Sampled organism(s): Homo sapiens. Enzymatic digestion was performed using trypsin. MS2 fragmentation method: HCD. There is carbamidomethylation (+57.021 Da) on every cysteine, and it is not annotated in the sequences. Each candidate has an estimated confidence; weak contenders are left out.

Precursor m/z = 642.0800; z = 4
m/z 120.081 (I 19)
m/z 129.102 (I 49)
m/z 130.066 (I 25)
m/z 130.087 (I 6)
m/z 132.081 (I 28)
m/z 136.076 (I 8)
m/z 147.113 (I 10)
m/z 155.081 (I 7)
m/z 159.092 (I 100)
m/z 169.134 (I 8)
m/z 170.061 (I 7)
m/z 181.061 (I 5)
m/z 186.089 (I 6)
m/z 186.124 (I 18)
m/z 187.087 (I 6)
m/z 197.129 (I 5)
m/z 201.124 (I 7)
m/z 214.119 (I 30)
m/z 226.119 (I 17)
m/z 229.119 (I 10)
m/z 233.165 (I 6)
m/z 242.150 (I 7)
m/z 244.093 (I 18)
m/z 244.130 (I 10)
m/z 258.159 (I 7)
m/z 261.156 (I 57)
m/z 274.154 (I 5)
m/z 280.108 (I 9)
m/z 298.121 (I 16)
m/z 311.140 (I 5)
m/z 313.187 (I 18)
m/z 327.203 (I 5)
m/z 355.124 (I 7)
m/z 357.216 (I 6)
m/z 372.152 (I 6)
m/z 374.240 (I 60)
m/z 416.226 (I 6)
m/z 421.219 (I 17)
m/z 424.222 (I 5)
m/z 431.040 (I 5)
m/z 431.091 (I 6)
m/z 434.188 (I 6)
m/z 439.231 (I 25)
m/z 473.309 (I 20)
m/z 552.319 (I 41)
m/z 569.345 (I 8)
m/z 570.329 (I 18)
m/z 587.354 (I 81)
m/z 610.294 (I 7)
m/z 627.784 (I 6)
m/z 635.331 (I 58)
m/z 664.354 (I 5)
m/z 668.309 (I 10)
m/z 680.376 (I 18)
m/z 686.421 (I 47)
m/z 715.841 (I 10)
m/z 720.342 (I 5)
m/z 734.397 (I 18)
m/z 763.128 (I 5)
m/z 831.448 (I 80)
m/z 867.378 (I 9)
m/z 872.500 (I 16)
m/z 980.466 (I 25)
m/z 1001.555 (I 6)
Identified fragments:
y1	147.113
y2	261.156
y3	374.240
y4	473.309
y5	587.354
y6	686.421
y7	872.500
b3	439.231
b4	552.319
b5	680.376
y1-H2O	129.102
y1-NH3	130.087
y2-NH3	244.130
y3-NH3	357.216
y5-NH3	570.329
b2-H2O	274.154
b7-H2O++	424.222
b10-H2O++	610.294
int. AN	186.089
int. VN-CO	186.124
int. DL-CO	201.124
int. VN	214.119
int. DL	229.119
int. LQ	242.150
int. DQ	244.093
int. YF	311.140
int. LQA	313.187
int. NVL	327.203
immonium F	120.081
immonium Y	136.076
immonium W	159.092
Top hit: KYFLQANDQQ[Deamidated]DLVEWVNVLNK, doubtful; alternatively KYFLQANDQ[Deamidated]QDLVEWVNVLNK, doubtful; alternatively KYFLQAN[Deamidated]DQQDLVEWVNVLNK, doubtful
The site of the modification is ambiguous.